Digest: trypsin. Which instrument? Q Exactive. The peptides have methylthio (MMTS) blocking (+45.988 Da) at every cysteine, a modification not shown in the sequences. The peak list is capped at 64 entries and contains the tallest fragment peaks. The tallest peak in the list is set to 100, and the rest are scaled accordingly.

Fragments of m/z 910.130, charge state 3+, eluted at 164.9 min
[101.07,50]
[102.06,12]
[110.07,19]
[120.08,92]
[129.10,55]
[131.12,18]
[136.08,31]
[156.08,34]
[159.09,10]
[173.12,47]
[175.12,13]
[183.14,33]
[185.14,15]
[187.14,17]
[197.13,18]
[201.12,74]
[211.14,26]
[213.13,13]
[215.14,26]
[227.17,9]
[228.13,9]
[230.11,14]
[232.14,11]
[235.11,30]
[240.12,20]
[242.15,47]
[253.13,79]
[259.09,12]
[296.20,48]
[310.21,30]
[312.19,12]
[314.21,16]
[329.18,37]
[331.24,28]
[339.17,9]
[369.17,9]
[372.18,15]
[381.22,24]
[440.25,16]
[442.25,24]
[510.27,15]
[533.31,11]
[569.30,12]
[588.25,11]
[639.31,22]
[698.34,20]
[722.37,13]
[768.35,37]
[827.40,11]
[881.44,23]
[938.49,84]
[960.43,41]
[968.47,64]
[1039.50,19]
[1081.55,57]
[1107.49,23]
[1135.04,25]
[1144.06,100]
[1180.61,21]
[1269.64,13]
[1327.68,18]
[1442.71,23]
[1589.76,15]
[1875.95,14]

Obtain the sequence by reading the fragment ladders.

The precursor sits at m/z 910.130 with charge 3+, so the neutral mass is 2727.368 Da.

y series, C-terminal residue first, counted from water plus a proton (19.018):
y1 156.08: +137.06 = H
y2 253.13: +97.05 = P
y3 381.22: +128.09 = K
y4 510.27: +129.05 = E
y5 639.31: +129.04 = E
y6 768.35: +129.04 = E
y7 881.44: +113.09 = L/I
y8 968.47: +87.03 = S
y9 1081.55: +113.08 = L/I
y10 1180.61: +99.06 = V
y11 1327.68: +147.07 = F
y12 1442.71: +115.03 = D
y13 1589.76: +147.05 = F
Taking the last y ion from MH+ leaves 1138.62 = a stretch of undetermined residues

The b ladder begins at 1.007 (a proton) and is read from the N-terminus:
b2 201.12: +200.11 = a gap that may be L/I + S, or T + V (this step gives no order)
b3 314.21: +113.09 = L/I

Between the cleavages of b 314.21 and y 1589.76, by the precursor mass: 825.41 = a stretch of undetermined residues

These steps get as far as <gap 200.11>L<gap 825.41>FDFVLSLEEEKPH, leaving the gaps open. Any L could be I.

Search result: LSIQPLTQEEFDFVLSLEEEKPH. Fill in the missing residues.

200.11: LS, 200.116 by calculation
825.41: QPLTQEE, 825.387 by calculation
Total: 2727.364 Da calculated, 2727.368 Da from the precursor.

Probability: 99%
Explained peaks: y1 156.08, y2 253.13, y3 381.22, y4 510.27, y5 639.31, y6 768.35, y7 881.44, y8 968.47, y9 1081.55, y10 1180.61, y11 1327.68, y12 1442.71, y13 1589.76, y19(2+) 1144.06, b2 201.12, b3 314.21, y19-H2O(2+) 1135.04, b3-H2O 296.20, b11-NH3 1269.64, LT-CO internal 187.14, LT-H2O internal 197.13, PL internal 211.14, LT internal 215.14, TQ internal 230.11, IQ internal 242.15, EE internal 259.09, PLT internal 312.19, SIQ internal 329.18, LEE internal 372.18, PLTQEE internal 698.34, Imm-Q 101.07, Imm-E 102.06, Imm-H 110.07, Imm-F 120.08